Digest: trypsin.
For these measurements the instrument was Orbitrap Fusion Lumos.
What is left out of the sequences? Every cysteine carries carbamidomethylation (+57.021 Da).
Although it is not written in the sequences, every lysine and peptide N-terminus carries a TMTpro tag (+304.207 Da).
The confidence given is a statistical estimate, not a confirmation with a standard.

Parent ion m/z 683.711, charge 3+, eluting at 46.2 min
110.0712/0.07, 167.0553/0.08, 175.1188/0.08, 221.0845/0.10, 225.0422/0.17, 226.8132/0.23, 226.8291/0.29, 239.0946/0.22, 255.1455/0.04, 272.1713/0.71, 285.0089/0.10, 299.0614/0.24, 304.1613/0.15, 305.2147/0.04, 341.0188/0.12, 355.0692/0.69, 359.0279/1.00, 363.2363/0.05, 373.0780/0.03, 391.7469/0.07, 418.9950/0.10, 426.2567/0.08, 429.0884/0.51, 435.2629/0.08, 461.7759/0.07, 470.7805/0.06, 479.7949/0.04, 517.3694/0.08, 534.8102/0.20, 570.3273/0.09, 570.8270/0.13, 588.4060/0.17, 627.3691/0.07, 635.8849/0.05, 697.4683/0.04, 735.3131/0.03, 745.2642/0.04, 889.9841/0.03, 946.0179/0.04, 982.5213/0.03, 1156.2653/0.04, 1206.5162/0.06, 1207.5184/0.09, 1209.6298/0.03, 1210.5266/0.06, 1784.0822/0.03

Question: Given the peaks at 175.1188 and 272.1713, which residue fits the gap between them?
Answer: Difference 97.0525, in line with proline (P) (residue mass 97.0528).

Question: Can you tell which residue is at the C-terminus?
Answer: Arginine, written R.

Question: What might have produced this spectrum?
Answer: IVAHGSAQALQANPDPR
Certainty: high, 99%

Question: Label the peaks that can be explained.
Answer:
immonium H 110.0712
y(1) 175.1188
y(2)-NH3 255.1455
y(2) 272.1713
cleaved tag 305.2147
b(4)(2+) 363.2363
b(5)(2+) 391.7469
b(6)-H2O(2+) 426.2567
b(6)(2+) 435.2629
b(7)-H2O(2+) 461.7759
b(7)(2+) 470.7805
b(2) 517.3694
b(8)(2+) 534.8102
b(9)(2+) 570.3273
b(3) 588.4060

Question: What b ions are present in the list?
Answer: b2, b3, b4, b5, b6, b7, b8 and b9.

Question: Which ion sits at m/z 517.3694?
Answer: The identity of the m/z 517.3694 peak is b(2): the first 2 residues (IV), charge 1+.

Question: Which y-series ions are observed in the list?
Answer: y1 and y2.

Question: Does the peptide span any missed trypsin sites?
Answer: Missed sites: 0.